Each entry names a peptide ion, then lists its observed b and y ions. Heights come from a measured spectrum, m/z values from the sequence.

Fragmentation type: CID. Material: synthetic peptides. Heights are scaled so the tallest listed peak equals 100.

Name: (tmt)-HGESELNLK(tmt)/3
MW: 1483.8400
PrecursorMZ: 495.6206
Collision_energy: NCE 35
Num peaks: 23
245.184 1 y2++
277.150 4 b3++
302.205 5 y3++
320.666 9 b4++
358.747 8 y4++
367.229 5 b1
376.276 100 y1
385.188 69 b5++
423.268 1 y5++
424.251 2 b2
441.730 62 b6++
466.784 3 y6++
489.360 34 y2
498.751 11 b7++
553.293 13 b3
555.293 90 b8++
559.816 1 y8++
603.403 46 y3
640.325 5 b4
716.487 4 y4
769.368 26 b5
882.452 8 b6
996.495 1 b7

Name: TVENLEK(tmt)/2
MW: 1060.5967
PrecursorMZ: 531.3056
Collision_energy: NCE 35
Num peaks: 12
201.123 10 b2
330.166 6 b3
376.276 54 y1
431.248 41 y5++
444.209 8 b4
480.782 2 y6++
505.318 100 y2
557.293 40 b5
618.402 16 y3
686.336 15 b6
732.445 20 y4
861.488 21 y5

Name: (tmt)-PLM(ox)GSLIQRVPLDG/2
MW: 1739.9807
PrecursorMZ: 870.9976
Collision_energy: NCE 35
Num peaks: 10
401.203 3 y4
440.307 3 b2
621.366 8 b9++
656.373 3 y6
670.900 11 b10++
775.968 6 b12++
784.431 6 y7
833.482 100 b13++
957.564 3 b7
1154.653 6 y11

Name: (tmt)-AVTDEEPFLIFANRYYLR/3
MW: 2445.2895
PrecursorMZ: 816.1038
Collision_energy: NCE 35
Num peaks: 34
288.203 1 y2
301.207 10 b1
400.276 9 b2
451.266 3 y3
478.259 1 y7++
501.323 5 b3
551.793 1 y8++
608.335 2 y9++
614.330 8 y4
616.350 42 b4
664.877 3 y10++
738.411 3 y11++
745.393 21 b5
770.431 4 y5
786.938 100 y12++
851.459 24 y13++
874.436 59 b6
884.474 1 y6
915.981 77 y14++
916.991 33 b14++
955.511 2 y7
971.488 2 b7
973.494 8 y15++
998.523 8 b15++
1024.018 26 y16++
1073.552 30 y17++
1080.054 23 b16++
1102.579 3 y8
1118.557 12 b8
1136.596 39 b17++
1215.663 1 y9
1231.641 7 b9
1344.725 2 b10
1475.816 2 y11

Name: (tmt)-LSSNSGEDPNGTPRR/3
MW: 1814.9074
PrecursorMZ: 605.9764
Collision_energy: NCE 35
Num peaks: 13
350.696 1 y6++
399.222 100 y7++
428.273 2 y3
456.736 4 y8++
549.768 2 y10++
586.342 3 y5
593.284 2 y11++
631.361 1 b4
737.337 2 y14++
797.438 1 y7
821.405 3 b14++
904.457 4 b7
1019.484 34 b8

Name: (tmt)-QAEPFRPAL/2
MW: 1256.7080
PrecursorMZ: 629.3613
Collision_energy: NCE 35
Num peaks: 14
300.192 9 y3
358.229 21 b1
429.266 13 b2
456.293 3 y4
479.769 100 b6++
528.295 2 b7++
558.308 87 b3
563.814 18 b8++
655.361 3 b4
700.414 76 y6
802.430 14 b5
829.457 10 y7
900.494 31 y8
958.531 4 b6

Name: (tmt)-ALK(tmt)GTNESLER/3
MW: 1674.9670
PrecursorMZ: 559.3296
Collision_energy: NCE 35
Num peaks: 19
175.119 11 y1
301.207 5 b1
304.162 1 y2
386.278 11 b3++
414.291 9 b2
417.246 2 y3
465.313 7 b5++
504.278 21 y4
522.334 16 b6++
586.856 36 b7++
630.372 48 b8++
631.849 9 y9++
633.320 2 y5
686.914 23 b9++
688.391 19 y10++
747.363 3 y6
751.435 100 b10++
848.411 1 y7
905.432 5 y8

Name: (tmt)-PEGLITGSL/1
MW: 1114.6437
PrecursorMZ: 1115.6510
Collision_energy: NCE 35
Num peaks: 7
456.266 31 b2
513.287 29 b3
626.371 84 b4
739.455 100 b5
840.503 53 b6
897.524 34 b7
984.556 57 b8